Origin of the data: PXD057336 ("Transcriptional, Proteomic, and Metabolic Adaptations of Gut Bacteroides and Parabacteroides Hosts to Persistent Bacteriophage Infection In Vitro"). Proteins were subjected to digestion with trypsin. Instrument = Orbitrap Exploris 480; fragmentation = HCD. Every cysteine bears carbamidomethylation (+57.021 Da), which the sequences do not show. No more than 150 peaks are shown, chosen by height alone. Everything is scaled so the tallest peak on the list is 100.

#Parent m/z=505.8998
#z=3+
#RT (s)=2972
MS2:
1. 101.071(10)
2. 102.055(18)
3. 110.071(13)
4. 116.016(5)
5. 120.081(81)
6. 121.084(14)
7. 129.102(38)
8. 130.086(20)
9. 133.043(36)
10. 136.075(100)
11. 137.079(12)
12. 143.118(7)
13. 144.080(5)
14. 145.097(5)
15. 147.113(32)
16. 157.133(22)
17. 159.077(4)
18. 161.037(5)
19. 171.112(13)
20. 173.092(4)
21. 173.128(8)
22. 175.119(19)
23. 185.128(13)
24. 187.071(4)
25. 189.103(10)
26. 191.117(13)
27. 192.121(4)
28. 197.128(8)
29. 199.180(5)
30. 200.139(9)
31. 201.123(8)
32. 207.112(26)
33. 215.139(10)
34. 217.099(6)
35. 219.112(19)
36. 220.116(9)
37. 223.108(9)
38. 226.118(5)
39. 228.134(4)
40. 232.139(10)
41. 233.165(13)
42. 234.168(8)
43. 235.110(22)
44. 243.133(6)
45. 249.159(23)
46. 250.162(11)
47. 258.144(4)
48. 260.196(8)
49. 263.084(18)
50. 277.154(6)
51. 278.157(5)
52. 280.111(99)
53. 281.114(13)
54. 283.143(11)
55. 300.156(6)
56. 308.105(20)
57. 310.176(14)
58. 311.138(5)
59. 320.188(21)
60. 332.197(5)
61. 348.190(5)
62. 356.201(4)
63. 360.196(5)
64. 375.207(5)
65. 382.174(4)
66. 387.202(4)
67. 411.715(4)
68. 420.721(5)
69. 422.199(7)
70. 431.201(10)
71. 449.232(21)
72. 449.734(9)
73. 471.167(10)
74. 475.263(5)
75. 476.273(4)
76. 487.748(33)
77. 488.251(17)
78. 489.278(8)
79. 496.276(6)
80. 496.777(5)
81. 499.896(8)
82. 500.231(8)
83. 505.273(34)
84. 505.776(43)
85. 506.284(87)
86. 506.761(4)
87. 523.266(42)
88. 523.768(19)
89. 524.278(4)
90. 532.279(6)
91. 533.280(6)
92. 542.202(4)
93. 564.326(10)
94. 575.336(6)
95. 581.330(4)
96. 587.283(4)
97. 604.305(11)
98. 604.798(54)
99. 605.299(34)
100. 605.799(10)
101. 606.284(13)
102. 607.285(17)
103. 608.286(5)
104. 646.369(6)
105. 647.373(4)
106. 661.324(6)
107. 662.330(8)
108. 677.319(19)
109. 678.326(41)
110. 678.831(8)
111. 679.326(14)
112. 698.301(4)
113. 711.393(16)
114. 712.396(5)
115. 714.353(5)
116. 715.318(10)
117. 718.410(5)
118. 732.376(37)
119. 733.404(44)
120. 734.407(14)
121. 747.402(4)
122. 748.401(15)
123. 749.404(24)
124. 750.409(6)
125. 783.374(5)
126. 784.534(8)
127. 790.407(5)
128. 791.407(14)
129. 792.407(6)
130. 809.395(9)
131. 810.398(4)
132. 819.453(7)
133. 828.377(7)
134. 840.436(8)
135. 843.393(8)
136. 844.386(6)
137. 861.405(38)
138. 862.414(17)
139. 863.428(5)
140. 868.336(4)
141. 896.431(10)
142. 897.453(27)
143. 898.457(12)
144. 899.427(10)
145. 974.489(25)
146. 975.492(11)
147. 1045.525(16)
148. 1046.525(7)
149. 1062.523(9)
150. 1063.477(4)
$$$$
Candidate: CFYALEQDRADK
Estimated probability: 0.99
Modifications: only the fixed ones; Monoisotopic mass: 1514.6824 Da; Matched intensity: 48%; Backbone bonds with an ion: 8 of 11
Marked peaks: 101.07 = Q immonium; 102.06 = E immonium; 120.08 = F immonium; 121.08 = F immonium iso1; 129.10 = y1-18; 130.09 = y1-17; 133.04 = a1; 136.08 = Y immonium; 137.08 = Y immonium iso1; 147.11 = y1; 157.13 = int. AL-28; 159.08 = int. AD-28; 185.13 = int. AL; 187.07 = int. AD; 215.14 = int. LE-28; 243.13 = int. LE; 280.11 = a2; 281.11 = a2 iso1; 283.14 = int. FY-28; 308.11 = b2; 311.14 = int. FY; 382.17 = int. FYA; 422.20 = y7-18^2+; 431.20 = y7^2+; 471.17 = b3; 487.75 = y8^2+; 488.25 = y8^2+ iso1; 489.28 = y4; 499.90 = prec-18^3+; 500.23 = prec-18^3+ iso1; 523.27 = y9^2+; 523.77 = y9^2+ iso1; 542.20 = b4; 587.28 = y5-17; 604.31 = y5; 604.80 = y10^2+; 605.30 = y10^2+ iso1; 605.80 = y10^2+ iso2; 678.33 = y11^2+; 678.83 = y11^2+ iso1; 714.35 = y6-18; 843.39 = y7-18; 861.41 = y7; 862.41 = y7 iso1; 974.49 = y8; 975.49 = y8 iso1; 1045.53 = y9; 1046.53 = y9 iso1
Probably mixed in: LSFETAANR [z=2] - 175.12 = y1; 201.12 = b2; 348.19 = b3; 360.20 = y3; 532.28 = y5; 661.32 = y6